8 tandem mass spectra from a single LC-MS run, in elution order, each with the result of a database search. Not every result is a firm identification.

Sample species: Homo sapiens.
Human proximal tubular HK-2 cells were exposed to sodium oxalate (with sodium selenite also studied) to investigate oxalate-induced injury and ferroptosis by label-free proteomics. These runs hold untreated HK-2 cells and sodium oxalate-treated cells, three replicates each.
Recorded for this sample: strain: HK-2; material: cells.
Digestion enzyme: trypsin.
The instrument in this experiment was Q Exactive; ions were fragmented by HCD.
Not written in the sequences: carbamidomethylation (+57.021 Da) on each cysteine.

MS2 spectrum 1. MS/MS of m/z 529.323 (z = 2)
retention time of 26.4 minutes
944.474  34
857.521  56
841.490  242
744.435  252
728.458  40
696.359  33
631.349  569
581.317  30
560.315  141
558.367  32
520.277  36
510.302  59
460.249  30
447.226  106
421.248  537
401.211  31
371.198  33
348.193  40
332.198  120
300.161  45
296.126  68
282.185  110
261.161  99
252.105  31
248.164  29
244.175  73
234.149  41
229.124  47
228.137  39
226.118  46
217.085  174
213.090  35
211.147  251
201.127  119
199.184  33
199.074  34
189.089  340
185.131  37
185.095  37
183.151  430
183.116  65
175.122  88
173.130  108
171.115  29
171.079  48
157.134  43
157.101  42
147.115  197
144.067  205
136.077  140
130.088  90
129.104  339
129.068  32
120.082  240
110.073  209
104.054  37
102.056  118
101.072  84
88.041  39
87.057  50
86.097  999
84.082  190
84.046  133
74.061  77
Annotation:
86.097,imm L/I
129.104,y1-18
147.115,y1
84.082,imm K-17
84.046,imm E-18
201.127,b2
102.056,imm E
173.130,a2
130.088,y1-17
74.061,imm T
183.116,b2-18
857.521,y9
300.161,internal EAV
228.137,internal VAG
558.367,y6
401.211,b4
Sequences that fit:
1) VTEAVVAGIAK | 0.50

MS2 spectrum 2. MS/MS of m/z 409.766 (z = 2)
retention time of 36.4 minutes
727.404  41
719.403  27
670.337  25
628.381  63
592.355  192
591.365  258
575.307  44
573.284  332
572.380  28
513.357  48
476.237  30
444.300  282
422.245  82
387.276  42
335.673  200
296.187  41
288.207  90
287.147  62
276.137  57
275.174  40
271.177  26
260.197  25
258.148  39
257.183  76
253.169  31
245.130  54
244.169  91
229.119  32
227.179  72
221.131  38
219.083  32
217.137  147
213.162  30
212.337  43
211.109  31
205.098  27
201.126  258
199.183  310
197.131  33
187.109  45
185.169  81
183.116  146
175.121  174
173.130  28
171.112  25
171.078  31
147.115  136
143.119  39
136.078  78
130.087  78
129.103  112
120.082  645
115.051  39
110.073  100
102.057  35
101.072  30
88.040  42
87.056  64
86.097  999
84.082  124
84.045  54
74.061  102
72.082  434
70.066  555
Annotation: nothing assigned
Sequences that fit: none found

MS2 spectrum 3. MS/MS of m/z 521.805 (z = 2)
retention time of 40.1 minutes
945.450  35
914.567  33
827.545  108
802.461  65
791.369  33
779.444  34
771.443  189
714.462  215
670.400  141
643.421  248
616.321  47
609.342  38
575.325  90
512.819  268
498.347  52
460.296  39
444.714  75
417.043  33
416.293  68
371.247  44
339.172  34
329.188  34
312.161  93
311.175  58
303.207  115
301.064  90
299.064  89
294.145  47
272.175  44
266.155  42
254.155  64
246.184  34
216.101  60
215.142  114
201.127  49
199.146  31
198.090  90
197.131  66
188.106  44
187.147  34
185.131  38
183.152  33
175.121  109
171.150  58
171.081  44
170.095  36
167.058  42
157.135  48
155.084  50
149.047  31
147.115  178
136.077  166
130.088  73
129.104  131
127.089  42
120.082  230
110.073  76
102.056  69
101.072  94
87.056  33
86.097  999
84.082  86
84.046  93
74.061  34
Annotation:
86.097,imm L/I
771.443,y7
670.400,y6
175.121,y1
254.155,b3-18
498.347,y4
272.175,y2
74.061,imm T
Sequences that fit:
1) GTITGDILPR | 0.80

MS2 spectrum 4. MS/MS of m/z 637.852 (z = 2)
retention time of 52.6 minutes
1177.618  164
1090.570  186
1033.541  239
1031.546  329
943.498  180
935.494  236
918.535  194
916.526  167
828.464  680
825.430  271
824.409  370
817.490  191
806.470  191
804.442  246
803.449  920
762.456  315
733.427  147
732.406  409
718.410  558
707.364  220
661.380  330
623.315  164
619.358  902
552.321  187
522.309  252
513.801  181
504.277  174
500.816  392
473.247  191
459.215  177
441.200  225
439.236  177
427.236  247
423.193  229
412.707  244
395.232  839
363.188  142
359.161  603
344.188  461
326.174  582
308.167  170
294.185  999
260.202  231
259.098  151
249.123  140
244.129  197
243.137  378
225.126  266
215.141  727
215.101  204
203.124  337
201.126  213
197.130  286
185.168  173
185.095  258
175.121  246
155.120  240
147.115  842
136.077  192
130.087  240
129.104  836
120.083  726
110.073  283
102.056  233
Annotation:
803.449,y8
147.115,y1
129.104,y1-18
359.161,b4
732.406,y7
661.380,y6
1031.546,y10
130.087,y1-17
244.129,b3
916.526,y9
Sequences that fit:
1) SGVDIAAGNMLVK | 0.99

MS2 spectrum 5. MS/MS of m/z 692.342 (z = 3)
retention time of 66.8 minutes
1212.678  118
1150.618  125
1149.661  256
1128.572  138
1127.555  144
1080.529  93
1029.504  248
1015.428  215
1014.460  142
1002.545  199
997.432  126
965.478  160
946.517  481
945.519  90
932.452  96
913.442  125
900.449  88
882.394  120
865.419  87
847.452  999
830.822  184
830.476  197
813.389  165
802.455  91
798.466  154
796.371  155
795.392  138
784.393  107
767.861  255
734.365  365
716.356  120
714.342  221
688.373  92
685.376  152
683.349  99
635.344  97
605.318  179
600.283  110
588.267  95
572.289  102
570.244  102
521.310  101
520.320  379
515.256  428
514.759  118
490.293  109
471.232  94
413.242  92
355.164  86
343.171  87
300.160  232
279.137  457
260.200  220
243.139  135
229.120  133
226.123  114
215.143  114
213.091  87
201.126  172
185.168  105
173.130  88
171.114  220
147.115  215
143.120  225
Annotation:
520.320,y4
767.861,y13^2
300.160,b3
143.120,a2
171.114,b2
260.200,y2
147.115,y1
965.478,y8
795.392,y6
635.344,y5
1080.529,y9
413.242,b4
Sequences that fit:
1) GLELQPQDNN[Deamidated]GLCDPYIK | 0.85

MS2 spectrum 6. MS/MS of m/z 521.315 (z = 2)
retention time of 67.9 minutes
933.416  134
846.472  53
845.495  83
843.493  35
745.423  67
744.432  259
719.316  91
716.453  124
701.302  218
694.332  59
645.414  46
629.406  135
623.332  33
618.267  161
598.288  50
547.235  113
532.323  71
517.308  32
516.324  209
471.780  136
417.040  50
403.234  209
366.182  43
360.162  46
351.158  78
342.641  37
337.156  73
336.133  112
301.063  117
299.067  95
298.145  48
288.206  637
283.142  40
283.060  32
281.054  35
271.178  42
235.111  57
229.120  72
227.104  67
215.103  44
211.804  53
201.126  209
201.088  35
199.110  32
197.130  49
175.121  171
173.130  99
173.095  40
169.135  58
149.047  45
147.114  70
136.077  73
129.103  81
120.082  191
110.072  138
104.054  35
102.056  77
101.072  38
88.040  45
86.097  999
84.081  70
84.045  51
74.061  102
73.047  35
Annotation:
86.097,imm L/I
120.082,imm F
175.121,y1
471.780,y8^2
716.453,y6
845.495,y7
102.056,imm E
532.323,y4
169.135,a2
84.045,imm E-18
197.130,b2
298.145,internal PEA
645.414,y5
Sequences that fit:
1) VPEALFLPR | 0.90

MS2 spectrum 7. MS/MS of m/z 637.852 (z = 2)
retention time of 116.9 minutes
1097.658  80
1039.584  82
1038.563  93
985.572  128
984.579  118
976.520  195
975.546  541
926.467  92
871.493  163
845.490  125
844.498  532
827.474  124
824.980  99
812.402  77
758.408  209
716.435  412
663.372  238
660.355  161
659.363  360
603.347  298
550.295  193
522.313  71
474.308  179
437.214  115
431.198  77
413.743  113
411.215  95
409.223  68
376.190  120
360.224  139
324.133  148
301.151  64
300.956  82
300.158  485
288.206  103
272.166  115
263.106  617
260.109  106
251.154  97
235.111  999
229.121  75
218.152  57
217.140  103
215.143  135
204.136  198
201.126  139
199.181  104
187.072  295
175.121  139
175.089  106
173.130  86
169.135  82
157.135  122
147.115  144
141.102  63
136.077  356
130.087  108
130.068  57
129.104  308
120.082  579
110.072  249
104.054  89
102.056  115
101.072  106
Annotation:
975.546,y8
844.498,y7
300.158,b3
716.435,y6
603.347,y5
187.072,b2
474.308,y4
175.121,y1
827.474,y7-17
272.166,a3
102.056,imm E
413.743,y7-18^2
101.072,imm Q
288.206,y2
104.054,imm M
431.198,b4
Sequences that fit:
1) DALMQLESVLR | 0.99

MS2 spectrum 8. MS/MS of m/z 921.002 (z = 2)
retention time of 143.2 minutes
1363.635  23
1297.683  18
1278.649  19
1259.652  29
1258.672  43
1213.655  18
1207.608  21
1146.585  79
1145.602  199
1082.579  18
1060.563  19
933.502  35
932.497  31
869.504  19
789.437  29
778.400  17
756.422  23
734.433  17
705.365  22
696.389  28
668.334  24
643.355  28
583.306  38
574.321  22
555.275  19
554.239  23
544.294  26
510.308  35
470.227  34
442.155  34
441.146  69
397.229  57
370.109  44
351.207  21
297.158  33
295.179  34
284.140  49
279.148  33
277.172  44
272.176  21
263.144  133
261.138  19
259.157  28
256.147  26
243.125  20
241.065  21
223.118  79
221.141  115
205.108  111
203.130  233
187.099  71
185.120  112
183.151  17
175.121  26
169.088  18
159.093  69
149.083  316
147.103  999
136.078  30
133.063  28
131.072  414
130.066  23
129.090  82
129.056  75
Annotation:
1145.602,y11
159.093,imm W
284.140,b2
1258.672,y12
583.306,b4
933.502,y9
470.227,b3
789.437,y7
696.389,b5
256.147,a2
Sequences that fit:
1) WPWLLPDGSPVDIFAK | 0.30